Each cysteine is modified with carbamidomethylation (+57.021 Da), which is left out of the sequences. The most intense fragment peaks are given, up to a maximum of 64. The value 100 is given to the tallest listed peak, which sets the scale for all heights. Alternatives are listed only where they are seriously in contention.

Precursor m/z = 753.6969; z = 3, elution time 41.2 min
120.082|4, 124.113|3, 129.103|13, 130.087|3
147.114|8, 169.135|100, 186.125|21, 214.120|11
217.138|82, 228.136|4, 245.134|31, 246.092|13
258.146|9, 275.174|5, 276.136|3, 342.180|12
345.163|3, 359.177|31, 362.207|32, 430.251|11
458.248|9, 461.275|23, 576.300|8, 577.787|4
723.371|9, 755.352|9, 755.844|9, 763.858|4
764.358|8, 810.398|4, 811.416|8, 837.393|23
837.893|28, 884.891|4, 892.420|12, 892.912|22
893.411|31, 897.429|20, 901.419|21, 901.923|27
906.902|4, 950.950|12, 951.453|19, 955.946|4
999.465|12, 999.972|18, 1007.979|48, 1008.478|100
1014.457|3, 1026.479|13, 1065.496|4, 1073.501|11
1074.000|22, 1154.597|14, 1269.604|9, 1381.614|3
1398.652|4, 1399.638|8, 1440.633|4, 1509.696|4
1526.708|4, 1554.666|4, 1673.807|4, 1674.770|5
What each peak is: y1 +K 147.114 | y2 +Q 275.174 | y3 +S 362.207 | y4 +V 461.275 | y5 +D 576.300 | y6 +F 723.371 | y7 +S 810.398 | y8 +S 897.429 | y9 +E 1026.479 | y10(2+) +K 577.787 | y11 +D 1269.604 | y12 +E 1398.652 | y13 +Q 1526.708 | y13(2+) 763.858 | y14(2+) +F 837.393 | y15(2+) +Q 901.419 | y16(2+) +V 950.950 | y17(2+) +N 1007.979 | y18(2+) +M 1073.501 | b2 +LM 245.134 | b3 +N 359.177 | b4 +V 458.248 | y1-H2O 129.103 | y1-NH3 130.087 | y2-NH3 258.146 | y9-H2O 1008.478 | y12-NH3 1381.614 | y13-NH3 1509.696 | y13-NH3(2+) 755.352 | y15-H2O(2+) 892.420 | y15-NH3(2+) 892.912 | y17-NH3(2+) 999.465 | a2 217.138 | a4 430.251 | int(NV-CO) 186.125 | int(NV) 214.120 | int(VQ) 228.136 | int(MN) 246.092 | int(QF) 276.136 | int(NVQ) 342.180 | int(MNV) 345.163 | imm. F 120.082 | y13(2+) M+1 764.358 | y14(2+) M+1 837.893 | y15-NH3(2+) M+1 893.411 | y15(2+) M+1 901.923 | y16(2+) M+1 951.453 | y17-NH3(2+) M+1 999.972 | y18(2+) M+1 1074.000
Peptide call: LMNVQFQEDKESSFDVSQK, probability 0.99
Molecular formula: C97H151N25O35S
Calculated mass: 2258.0525 Da
Precursor mass error: +7.2 ppm
Share of listed intensity explained: 83%
Cleavages seen: 18 of 18
Source protein: Centriolar and ciliogenesis-associated protein HYLS1 (HYLS1, Q96M11)
Observed mass: 2258.069 Da

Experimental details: The sample was obtained from Homo sapiens. The protease here was trypsin. For these spectra the fragmentation method was HCD.